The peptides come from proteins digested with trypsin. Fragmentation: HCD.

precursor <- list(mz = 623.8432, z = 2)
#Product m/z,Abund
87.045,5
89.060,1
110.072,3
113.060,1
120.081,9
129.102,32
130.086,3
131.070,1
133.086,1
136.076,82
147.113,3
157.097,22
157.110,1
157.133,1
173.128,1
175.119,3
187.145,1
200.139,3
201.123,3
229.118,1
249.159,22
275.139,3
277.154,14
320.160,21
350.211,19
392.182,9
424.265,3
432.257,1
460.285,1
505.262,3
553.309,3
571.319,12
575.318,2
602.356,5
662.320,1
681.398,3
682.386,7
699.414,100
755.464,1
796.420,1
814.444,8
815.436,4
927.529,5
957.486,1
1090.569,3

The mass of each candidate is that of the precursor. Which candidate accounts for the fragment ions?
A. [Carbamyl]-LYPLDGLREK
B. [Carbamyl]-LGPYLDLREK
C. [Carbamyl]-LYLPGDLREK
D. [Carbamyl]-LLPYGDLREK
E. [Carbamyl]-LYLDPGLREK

E
Number of matched b and y ions: 8 for A, 5 for B, 8 for C, 5 for D and 10 for E.

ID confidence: almost certain
Matched peaks: 147.113 is y1 +K | 432.257 is y3 +RE | 602.356 is y5 +GL | 699.414 is y6 +P | 350.211 is y6²⁺ | 814.444 is y7 +D | 927.529 is y8 +L | 157.097 is b1 +[Carbamyl]-L | 320.160 is b2 +Y | 815.436 is b7 | 130.086 is y1-NH3 | 681.398 is y6-H2O | 682.386 is y6-NH3 | 129.102 is a1 | 201.123 is internal LD-CO | 229.118 is internal LD | 249.159 is internal YL-CO | 277.154 is internal YL | 392.182 is internal YLD | 424.265 is internal PGLR | 553.309 is internal PGLRE | 136.076 is imm. Y